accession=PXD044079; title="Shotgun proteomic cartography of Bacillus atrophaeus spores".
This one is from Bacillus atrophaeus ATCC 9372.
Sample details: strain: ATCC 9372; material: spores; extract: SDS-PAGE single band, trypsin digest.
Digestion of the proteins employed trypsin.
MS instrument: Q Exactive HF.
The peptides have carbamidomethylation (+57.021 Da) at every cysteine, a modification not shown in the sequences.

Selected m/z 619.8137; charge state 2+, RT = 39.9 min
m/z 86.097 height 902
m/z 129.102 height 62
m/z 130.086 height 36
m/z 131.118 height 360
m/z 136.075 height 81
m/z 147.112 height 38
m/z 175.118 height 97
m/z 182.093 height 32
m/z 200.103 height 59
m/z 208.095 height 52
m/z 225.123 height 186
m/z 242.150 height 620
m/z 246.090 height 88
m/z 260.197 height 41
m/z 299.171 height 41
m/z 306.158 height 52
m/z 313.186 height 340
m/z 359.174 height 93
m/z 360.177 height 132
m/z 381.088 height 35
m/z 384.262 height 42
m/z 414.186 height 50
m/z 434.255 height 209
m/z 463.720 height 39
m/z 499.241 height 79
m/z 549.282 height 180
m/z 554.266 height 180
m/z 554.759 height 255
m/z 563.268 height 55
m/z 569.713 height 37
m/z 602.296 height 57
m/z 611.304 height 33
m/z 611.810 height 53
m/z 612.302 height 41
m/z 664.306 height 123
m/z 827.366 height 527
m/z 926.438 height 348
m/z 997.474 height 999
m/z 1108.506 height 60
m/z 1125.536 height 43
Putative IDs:
  IQAVYDDKMR (confidence 99%)
Elemental formula: C53H87N15O17S
Calculated monoisotopic mass: 1237.6125 Da
Share of listed intensity explained: 82%
Order taken from the database: none
Annotation: {"immonium L/I": 86.097, "immonium Y": 136.075, "y1": 175.118, "int(QA)": 200.103, "b2-NH3": 225.123, "b2": 242.150, "int(QAV)": 299.171, "y2": 306.158, "b3": 313.186, "y6++": 414.186, "y3": 434.255, "y7++": 463.720, "y8++": 499.241, "y4": 549.282, "y9-H2O++": 554.266, "y9-NH3++": 554.759, "y9++": 563.268, "parent-NH3++": 611.304, "y5": 664.306, "y6": 827.366, "y7": 926.438, "y8": 997.474, "y9-NH3": 1108.506, "y9": 1125.536}